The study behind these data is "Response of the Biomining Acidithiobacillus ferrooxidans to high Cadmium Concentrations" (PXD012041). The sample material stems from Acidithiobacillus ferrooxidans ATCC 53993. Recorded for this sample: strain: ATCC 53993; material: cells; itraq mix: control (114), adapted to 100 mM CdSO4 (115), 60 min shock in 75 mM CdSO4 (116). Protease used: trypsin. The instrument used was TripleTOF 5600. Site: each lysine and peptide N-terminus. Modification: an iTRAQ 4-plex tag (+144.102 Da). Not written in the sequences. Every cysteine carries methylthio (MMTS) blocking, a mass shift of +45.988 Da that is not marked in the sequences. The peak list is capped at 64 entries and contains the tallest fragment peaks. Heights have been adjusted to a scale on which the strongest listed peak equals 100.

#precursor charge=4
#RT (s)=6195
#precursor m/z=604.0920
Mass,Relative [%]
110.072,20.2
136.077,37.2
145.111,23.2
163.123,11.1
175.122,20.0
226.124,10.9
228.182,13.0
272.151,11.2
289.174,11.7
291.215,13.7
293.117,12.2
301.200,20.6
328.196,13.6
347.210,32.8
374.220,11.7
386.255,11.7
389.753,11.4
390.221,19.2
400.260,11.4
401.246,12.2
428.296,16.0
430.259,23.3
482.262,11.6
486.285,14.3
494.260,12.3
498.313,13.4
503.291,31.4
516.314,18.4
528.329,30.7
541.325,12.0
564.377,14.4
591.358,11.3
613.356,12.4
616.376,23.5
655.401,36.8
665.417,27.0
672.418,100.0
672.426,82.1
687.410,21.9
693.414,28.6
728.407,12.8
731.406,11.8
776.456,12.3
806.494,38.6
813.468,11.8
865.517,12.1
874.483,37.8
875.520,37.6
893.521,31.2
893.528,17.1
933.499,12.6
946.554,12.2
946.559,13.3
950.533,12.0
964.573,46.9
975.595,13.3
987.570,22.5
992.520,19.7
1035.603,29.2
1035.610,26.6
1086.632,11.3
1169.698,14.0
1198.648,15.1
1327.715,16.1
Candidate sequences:
  FKEISAAYEVLSDPQKR (prob. 0.99)
Modifications: only the fixed ones
Chemical formula: C101[13C]9H177N26[15N]3O31
Matched intensity: 44%
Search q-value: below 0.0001
Protein match: Chaperone protein DnaJ (dnaJ, B5ENA2)
Species: Acidithiobacillus ferrooxidans
Precursor neutral mass: 2412.339 Da
Assigned peaks:
y(1)	175.122
y(4)	672.426
y(6)	874.483
y(7)	987.570
y(8)	1086.632
b(2)	564.377
b(3)	693.414
b(3)++	347.210
b(4)	806.494
b(5)	893.528
b(6)	964.573
b(7)	1035.610
b(8)	1198.648
b(9)	1327.715
y(4)-NH3	655.401
b(5)-H2O	875.520
b(6)-H2O	946.559
a(3)	665.417
internal PQK	498.313
imm(Y)	136.077
whole tag	145.111